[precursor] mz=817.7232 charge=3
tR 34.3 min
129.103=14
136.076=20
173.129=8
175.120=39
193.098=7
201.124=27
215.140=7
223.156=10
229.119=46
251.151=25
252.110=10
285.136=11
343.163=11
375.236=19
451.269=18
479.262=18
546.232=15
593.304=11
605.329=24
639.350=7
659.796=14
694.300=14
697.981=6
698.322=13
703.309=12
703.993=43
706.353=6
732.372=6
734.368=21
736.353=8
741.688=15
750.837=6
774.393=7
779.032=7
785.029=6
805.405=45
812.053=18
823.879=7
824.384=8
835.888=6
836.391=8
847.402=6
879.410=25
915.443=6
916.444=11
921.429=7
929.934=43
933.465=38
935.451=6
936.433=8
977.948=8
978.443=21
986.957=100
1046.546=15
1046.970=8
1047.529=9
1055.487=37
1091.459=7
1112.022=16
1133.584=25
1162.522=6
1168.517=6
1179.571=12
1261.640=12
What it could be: not identified

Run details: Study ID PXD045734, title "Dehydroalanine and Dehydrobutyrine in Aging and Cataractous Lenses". The sample was taken from Homo sapiens. Sample details: material: lens fiber cells; extract: urea-soluble fraction. Proteolysis: trypsin. Setup: Q Exactive, HCD.